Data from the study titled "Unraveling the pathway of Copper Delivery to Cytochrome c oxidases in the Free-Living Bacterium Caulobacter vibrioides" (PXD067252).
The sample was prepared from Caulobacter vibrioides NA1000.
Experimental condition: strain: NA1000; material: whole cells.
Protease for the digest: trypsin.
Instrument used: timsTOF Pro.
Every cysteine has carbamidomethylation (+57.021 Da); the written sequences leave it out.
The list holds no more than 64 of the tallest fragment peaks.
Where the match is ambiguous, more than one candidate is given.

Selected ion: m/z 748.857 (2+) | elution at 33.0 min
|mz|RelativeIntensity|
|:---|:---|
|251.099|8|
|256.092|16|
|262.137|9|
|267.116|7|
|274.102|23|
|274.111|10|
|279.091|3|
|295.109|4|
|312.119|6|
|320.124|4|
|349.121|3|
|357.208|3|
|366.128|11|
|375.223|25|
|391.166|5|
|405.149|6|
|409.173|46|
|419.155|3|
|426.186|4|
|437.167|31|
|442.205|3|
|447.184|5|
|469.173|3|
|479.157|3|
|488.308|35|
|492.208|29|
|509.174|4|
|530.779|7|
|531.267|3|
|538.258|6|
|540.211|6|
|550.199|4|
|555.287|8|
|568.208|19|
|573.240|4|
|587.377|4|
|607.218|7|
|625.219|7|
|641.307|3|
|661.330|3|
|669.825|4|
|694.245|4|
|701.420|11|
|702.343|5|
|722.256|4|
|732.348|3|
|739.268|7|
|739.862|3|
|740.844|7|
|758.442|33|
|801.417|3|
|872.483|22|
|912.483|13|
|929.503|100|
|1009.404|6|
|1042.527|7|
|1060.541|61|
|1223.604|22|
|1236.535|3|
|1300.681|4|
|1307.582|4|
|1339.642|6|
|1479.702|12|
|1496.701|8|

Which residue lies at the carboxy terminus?
Lysine (K)

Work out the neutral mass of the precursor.
1495.699 Da, which is the difference m/z − 1.00728 multiplied by 2.

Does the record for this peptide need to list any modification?
No, none to report.

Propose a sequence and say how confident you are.
ASDYMGNGNVLLDK
How sure: very high, 99%

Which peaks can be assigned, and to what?
262.137 is y(2), 375.223 is y(3), 488.308 is y(4), 587.377 is y(5), 701.420 is y(6), 758.442 is y(7), 872.483 is y(8), 929.503 is y(9), 1060.541 is y(10), 530.779 is y(10)^2, 1223.604 is y(11), 669.825 is y(12)^2, 274.102 is b(3), 437.167 is b(4), 568.208 is b(5), 625.219 is b(6), 739.268 is b(7), 1009.404 is b(10), 357.208 is y(3)-H2O, 912.483 is y(9)-NH3, 1042.527 is y(10)-H2O, 256.092 is b(3)-H2O, 419.155 is b(4)-H2O, 550.199 is b(5)-H2O, 607.218 is b(6)-H2O, 722.256 is b(7)-NH3, 409.173 is a(4), 540.211 is a(5), 739.862 is precursor-H2O^2, 1496.701 is precursor, 267.116 is internal YM-CO, 295.109 is internal YM, 366.128 is internal SDY

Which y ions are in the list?
y2, y3, y4, y5, y6, y7, y8, y9, y10, y11 and y12.

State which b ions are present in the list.
b3, b4, b5, b6, b7 and b10.